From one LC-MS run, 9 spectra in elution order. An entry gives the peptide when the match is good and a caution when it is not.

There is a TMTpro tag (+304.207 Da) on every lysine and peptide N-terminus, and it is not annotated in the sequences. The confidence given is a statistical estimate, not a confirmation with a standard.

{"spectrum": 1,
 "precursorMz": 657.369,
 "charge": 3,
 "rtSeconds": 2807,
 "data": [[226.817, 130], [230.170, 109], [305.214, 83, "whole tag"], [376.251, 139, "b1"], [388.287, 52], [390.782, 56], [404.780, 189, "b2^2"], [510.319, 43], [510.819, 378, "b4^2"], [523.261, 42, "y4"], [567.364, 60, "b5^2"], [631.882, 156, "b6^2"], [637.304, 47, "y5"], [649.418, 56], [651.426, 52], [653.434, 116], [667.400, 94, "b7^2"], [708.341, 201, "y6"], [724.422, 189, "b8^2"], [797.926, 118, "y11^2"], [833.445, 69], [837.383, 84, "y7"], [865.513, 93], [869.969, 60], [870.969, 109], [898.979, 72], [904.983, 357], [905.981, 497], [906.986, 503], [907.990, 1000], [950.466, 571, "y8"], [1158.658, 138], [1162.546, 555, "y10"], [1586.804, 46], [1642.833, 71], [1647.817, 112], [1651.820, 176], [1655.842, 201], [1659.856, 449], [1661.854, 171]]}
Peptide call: AKPDIEANYQGR
Confidence in the match: 0.99
Calculated monoisotopic mass: 1969.0878 Da
Backbone bonds with an ion: 7 of 11
Order not fixed by the main ion series: P3-D4, Y9-R12

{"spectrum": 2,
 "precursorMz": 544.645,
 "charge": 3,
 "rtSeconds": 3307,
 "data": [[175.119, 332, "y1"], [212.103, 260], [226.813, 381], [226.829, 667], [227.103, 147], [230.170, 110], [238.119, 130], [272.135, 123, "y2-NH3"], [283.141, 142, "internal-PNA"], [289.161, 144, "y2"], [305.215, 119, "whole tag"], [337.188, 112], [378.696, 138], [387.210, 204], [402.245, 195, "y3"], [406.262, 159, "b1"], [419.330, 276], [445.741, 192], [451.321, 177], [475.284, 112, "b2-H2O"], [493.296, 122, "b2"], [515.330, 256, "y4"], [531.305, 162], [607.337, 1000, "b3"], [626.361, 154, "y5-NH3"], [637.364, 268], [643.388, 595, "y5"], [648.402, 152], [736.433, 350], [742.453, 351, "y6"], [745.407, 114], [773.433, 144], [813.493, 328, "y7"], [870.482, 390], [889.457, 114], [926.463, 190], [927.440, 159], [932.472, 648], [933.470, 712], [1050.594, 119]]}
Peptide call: TSNPNAVQLLNR with an M+1 precursor
Confidence in the match: 0.99
Calculated monoisotopic mass: 1629.9123 Da
Backbone bonds with an ion: 10 of 11
Order not fixed by the main ion series: P4-N5

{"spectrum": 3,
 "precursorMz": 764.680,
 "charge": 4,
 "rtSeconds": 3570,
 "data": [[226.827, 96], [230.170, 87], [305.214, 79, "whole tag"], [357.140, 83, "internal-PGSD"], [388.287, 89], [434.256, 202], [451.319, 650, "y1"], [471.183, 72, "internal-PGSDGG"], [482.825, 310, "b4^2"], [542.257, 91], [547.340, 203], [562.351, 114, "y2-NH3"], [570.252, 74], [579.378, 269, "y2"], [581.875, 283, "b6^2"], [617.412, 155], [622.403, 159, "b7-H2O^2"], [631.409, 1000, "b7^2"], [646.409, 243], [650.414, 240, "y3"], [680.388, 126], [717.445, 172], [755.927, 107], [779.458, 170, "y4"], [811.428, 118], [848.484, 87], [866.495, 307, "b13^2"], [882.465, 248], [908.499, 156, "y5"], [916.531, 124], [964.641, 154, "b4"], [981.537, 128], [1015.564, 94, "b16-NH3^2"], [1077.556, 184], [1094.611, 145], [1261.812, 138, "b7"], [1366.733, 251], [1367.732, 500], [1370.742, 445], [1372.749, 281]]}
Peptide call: KAGVPTVPGSDGGVESVEEAQK with an M+2 precursor
Confidence in the match: 0.90
Calculated monoisotopic mass: 3052.6862 Da
Backbone bonds with an ion: 9 of 21
Order not fixed by the main ion series: K1-V4, P5-T6, P8-G13, V14-V17

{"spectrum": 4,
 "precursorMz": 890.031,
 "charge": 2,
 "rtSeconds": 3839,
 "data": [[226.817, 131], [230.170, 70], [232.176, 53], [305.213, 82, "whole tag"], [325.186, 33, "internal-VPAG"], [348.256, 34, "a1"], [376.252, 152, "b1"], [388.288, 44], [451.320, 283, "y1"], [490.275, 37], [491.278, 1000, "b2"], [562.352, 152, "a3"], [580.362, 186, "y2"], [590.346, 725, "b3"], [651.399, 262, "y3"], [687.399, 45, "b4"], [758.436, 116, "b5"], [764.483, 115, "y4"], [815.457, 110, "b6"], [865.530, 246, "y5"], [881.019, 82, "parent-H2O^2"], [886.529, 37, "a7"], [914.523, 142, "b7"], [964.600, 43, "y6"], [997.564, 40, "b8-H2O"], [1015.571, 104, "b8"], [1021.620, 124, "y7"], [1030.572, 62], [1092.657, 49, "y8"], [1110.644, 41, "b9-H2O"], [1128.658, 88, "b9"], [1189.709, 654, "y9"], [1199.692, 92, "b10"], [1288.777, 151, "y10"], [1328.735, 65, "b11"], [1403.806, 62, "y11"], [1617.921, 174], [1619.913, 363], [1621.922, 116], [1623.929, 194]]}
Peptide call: ADVPAGVTLAEK
Confidence in the match: 0.99
Calculated monoisotopic mass: 1778.0435 Da
Backbone bonds with an ion: 11 of 11
Order not fixed by the main ion series: none

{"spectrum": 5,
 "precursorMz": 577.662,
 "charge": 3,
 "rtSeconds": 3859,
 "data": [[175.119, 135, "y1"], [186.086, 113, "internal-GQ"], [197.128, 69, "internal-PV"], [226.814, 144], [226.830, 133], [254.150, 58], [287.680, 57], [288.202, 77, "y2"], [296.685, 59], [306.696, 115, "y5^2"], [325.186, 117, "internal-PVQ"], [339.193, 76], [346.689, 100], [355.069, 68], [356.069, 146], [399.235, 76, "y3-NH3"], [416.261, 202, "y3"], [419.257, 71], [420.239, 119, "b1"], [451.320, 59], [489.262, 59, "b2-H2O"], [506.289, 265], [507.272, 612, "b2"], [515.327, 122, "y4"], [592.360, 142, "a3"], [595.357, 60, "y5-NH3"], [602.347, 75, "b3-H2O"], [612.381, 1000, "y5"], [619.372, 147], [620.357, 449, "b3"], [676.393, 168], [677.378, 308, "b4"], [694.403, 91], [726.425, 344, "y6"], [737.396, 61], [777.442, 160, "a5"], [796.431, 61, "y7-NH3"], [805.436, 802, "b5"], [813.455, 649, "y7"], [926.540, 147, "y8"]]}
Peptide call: N(+0.98)SIGQLSNPVQIR
Confidence in the match: 0.90
Other contenders: NSIGQ(+0.98)LSNPVQIR (prob. 0.05)
Calculated monoisotopic mass: 1729.9647 Da
Backbone bonds with an ion: 12 of 12
Order not fixed by the main ion series: none

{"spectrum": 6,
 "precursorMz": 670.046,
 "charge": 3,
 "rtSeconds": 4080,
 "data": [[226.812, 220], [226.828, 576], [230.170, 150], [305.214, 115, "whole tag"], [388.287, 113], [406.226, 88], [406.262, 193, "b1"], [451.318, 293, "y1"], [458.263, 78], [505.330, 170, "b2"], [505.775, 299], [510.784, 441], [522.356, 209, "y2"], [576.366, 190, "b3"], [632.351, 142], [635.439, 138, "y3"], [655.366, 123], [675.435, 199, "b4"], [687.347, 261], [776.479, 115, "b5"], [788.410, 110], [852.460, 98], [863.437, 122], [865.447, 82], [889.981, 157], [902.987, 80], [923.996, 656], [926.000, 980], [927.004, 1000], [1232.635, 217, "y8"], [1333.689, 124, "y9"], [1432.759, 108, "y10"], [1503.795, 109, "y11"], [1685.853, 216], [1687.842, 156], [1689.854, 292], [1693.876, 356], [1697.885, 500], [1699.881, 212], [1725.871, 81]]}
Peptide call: TVAVTPDYAEIAK, carrying a sodium ion in place of a proton (+21.982 Da) at an undetermined site
Confidence in the match: 0.90

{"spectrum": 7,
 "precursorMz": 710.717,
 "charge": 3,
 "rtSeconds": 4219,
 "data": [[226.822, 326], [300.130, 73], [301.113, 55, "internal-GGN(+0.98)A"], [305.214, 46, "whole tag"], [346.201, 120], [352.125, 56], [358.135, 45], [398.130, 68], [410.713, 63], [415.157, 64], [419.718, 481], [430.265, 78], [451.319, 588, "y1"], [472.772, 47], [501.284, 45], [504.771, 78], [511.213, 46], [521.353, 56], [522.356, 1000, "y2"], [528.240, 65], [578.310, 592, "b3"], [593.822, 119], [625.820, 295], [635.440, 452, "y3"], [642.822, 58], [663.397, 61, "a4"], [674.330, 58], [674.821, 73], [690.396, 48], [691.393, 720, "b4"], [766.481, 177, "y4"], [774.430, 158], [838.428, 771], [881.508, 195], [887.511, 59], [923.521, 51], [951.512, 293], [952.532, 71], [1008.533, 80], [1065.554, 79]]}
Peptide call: GTDIMLGGN(+0.98)AEMLAK
Confidence in the match: 0.75
Other contenders: something unlisted (prob. 0.25)

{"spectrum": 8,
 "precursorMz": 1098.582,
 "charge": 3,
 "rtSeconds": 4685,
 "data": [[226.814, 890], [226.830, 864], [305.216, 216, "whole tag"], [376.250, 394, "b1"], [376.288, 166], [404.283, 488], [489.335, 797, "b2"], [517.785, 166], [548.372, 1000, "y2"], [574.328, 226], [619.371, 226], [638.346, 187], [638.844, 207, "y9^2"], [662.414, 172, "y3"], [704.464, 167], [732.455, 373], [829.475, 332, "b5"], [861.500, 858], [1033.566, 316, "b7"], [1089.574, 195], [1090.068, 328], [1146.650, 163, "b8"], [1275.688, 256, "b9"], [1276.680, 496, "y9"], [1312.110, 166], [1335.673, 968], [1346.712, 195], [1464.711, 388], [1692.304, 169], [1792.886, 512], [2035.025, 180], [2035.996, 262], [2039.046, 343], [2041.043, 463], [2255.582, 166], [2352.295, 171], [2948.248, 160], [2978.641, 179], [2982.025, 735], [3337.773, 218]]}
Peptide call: AIPQDFGIEAGVEGQLSPTSSQNNPK with an M+1 precursor
Confidence in the match: 0.90
Calculated monoisotopic mass: 3291.7232 Da
Backbone bonds with an ion: 9 of 25
Order not fixed by the main ion series: P3-D5, F6-G7, A10-S17, P18-N23, P25-K26

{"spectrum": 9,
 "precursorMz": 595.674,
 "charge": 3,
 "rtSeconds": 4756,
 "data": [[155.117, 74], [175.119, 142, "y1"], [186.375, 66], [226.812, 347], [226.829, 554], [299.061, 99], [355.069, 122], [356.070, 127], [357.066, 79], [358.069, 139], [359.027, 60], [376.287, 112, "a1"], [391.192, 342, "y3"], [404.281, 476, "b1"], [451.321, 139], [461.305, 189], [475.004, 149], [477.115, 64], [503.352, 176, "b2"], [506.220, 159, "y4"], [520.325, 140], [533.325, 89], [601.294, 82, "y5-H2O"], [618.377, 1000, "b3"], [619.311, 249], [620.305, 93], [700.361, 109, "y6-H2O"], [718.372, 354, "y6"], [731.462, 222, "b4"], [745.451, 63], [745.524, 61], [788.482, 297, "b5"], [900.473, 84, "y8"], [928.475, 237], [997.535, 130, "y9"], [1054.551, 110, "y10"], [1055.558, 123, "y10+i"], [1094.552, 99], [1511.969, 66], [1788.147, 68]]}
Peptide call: VVDLGPT(-18.01)VVLDSER
Confidence in the match: 0.85
Other contenders: something unlisted (prob. 0.15)
Calculated monoisotopic mass: 1784.0005 Da
Backbone bonds with an ion: 10 of 13
Order not fixed by the main ion series: T7-V8, V9-L10, S12-E13

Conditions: The protease here was trypsin. Run on Orbitrap Fusion Lumos.